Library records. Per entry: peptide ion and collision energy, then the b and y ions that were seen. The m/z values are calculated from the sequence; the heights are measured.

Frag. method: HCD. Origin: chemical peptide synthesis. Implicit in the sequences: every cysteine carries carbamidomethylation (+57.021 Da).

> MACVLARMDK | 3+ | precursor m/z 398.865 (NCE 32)
147.113; I=37 = y1
203.085; I=11 = b2
262.140; I=6 = y2
275.144; I=4 = y4(2+)
310.663; I=3 = y5(2+)
363.116; I=3 = b3
367.205; I=11 = y6(2+)
393.180; I=4 = y3
416.739; I=11 = y7(2+)
496.754; I=16 = y8(2+)
532.273; I=12 = y9(2+)
549.281; I=9 = y4
620.318; I=48 = y5
733.403; I=100 = y6
832.471; I=53 = y7
992.502; I=2 = y8

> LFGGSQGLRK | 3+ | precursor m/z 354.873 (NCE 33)
147.113; I=59 = y1
261.160; I=5 = b2
301.193; I=6 = y5(2+)
303.214; I=14 = y2
318.181; I=32 = b3
344.709; I=16 = y6(2+)
373.219; I=16 = y7(2+)
401.730; I=39 = y8(2+)
416.298; I=10 = y3
473.319; I=100 = y4
475.264; I=5 = y9(2+)
601.378; I=40 = y5
688.410; I=24 = y6
745.432; I=33 = y7
802.453; I=77 = y8

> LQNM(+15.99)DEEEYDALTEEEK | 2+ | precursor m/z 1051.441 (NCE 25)
147.113; I=7 = y1
242.150; I=44 = b2
276.155; I=9 = y2
405.198; I=21 = y3
503.228; I=20 = b4
534.241; I=32 = y4
618.255; I=18 = b5
635.288; I=58 = y5
748.372; I=23 = y6
819.409; I=26 = y7
930.870; I=100 = y15(2+)
934.436; I=51 = y8
994.899; I=11 = y16(2+)
1005.383; I=21 = b8
1097.500; I=40 = y9
1168.446; I=9 = b9
1226.542; I=28 = y10
1355.585; I=27 = y11
1467.594; I=10 = b12
1599.654; I=6 = y13

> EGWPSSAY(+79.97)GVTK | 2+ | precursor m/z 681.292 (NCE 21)
147.113; I=3 = y1
248.160; I=2 = y2
373.151; I=26 = b3
404.250; I=2 = y4
470.203; I=3 = b4
495.221; I=100 = y9(2+)
588.260; I=18 = y10(2+)
647.280; I=4 = y5
718.317; I=5 = y6
805.349; I=9 = y7
892.381; I=9 = y8
989.434; I=72 = y9

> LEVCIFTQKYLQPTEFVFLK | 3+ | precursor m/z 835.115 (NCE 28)
147.113; I=19 = y1
243.134; I=70 = b2
260.197; I=11 = y2
342.202; I=22 = b3
407.265; I=15 = y3
490.776; I=30 = y8(2+)
502.233; I=15 = b4
615.317; I=11 = b5
641.829; I=4 = b10(2+)
756.927; I=4 = y12(2+)
762.385; I=7 = b6
782.445; I=7 = y6
871.480; I=15 = y14(2+)
883.492; I=4 = y7
945.014; I=48 = y15(2+)
980.545; I=100 = y8
991.492; I=11 = b8
1001.556; I=22 = y16(2+)
1081.571; I=52 = y17(2+)
1108.604; I=19 = y9
1122.574; I=11 = b18(2+)
1131.106; I=26 = y18(2+)
1195.627; I=11 = y19(2+)
1221.688; I=11 = y10
1282.650; I=7 = b10
1384.751; I=11 = y11
1395.734; I=4 = b11

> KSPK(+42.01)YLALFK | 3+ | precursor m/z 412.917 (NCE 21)
147.113; I=9 = y1
216.134; I=2 = b2
239.655; I=5 = y4(2+)
242.150; I=12 = b4(2+)
294.181; I=21 = y2
296.197; I=11 = y5(2+)
323.682; I=11 = b5(2+)
377.729; I=6 = y6(2+)
380.224; I=12 = b6(2+)
407.265; I=26 = y3
415.742; I=4 = b7(2+)
462.781; I=2 = y7(2+)
478.302; I=100 = y4
483.293; I=56 = b4
511.308; I=5 = y8(2+)
591.386; I=43 = y5
646.356; I=63 = b5
754.450; I=30 = y6
759.440; I=10 = b6
830.477; I=4 = b7

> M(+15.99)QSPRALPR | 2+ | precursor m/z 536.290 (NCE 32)
175.119; I=100 = y1
272.172; I=46 = y2
276.101; I=47 = b2
355.227; I=43 = y6(2+)
363.133; I=20 = b3
385.256; I=16 = y3
398.743; I=23 = y7(2+)
456.293; I=33 = y4
462.772; I=31 = y8(2+)
616.287; I=7 = b5
709.447; I=7 = y6
796.479; I=7 = y7
800.408; I=56 = b7
897.461; I=20 = b8

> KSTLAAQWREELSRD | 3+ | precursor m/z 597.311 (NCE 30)
216.134; I=4 = b2
490.262; I=2 = y4
545.767; I=2 = y8(2+)
609.797; I=2 = y9(2+)
645.315; I=12 = y10(2+)
680.834; I=29 = y11(2+)
737.376; I=20 = y12(2+)
787.900; I=45 = y13(2+)
831.416; I=100 = y14(2+)

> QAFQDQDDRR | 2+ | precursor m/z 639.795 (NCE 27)
175.119; I=21 = y1
200.103; I=13 = b2
331.220; I=100 = y2
345.170; I=30 = y5(2+)
347.171; I=14 = b3
446.247; I=26 = y3
540.247; I=14 = y8(2+)
575.765; I=12 = y9(2+)
590.257; I=38 = b5
689.333; I=30 = y5
833.342; I=8 = b7
948.369; I=24 = b8
1104.470; I=10 = b9

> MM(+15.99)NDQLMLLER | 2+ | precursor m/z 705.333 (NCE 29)
175.119; I=21 = y1
279.083; I=34 = b2
304.162; I=27 = y2
393.126; I=6 = b3
417.246; I=30 = y3
508.153; I=13 = b4
530.330; I=41 = y4
636.212; I=6 = b5
639.813; I=8 = y10(2+)
661.370; I=49 = y5
749.296; I=4 = b6
774.454; I=39 = y6
880.336; I=1 = b7
902.513; I=30 = y7
1017.540; I=26 = y8
1131.583; I=100 = y9
1278.618; I=5 = y10

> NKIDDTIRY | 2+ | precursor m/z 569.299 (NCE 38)
182.081; I=10 = y1
243.145; I=22 = b2
338.182; I=7 = y2
356.229; I=14 = b3
451.266; I=5 = y3
471.256; I=3 = b4
512.277; I=7 = y8(2+)
552.314; I=48 = y4
667.341; I=52 = y5
782.368; I=100 = y6
895.452; I=94 = y7

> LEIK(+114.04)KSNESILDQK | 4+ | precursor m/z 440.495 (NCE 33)
147.113; I=21 = y1
243.134; I=74 = b2
252.145; I=12 = y4(2+)
275.171; I=49 = y2
308.687; I=2 = y5(2+)
356.218; I=6 = b3
390.198; I=54 = y3
464.267; I=3 = b7(2+)
503.282; I=100 = y4
506.283; I=4 = y12(3+)
528.788; I=5 = b8(2+)
549.297; I=6 = y13(3+)
572.304; I=10 = b9(2+)
598.356; I=4 = b4
616.366; I=16 = y5
685.388; I=3 = b11(2+)
702.378; I=3 = y11(2+)
703.398; I=9 = y6
813.483; I=3 = b6
832.441; I=5 = y7
1143.600; I=2 = b9